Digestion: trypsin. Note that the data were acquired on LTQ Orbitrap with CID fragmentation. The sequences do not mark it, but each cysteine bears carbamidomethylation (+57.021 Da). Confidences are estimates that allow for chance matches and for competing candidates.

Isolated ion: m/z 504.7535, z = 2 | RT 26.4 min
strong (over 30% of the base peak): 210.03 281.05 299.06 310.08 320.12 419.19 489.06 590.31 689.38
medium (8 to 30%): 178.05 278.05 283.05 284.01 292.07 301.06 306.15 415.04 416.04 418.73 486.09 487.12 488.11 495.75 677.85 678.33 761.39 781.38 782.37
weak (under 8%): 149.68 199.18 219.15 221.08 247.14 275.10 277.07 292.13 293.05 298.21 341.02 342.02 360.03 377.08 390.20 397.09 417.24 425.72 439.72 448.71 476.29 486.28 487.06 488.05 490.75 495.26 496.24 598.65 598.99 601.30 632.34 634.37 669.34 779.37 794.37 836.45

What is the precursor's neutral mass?
First m/z − 1.00728, then × 2: 1007.492 Da.

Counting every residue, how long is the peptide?
Its length is 9 residues.

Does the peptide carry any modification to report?
No.

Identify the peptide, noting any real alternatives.
  DGFVSIQDK - 95%

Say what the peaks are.
a3+ 292.13
b3+ 320.12
y3+ 390.20
y7++ 418.73
b4+ 419.19
parent-H2O++ 495.75
parent-NH3++ 496.24
y5+ 590.31
b6-H2O+ 601.30
y6+ 689.38
y7+ 836.45

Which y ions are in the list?
y3, y5, y6 and y7.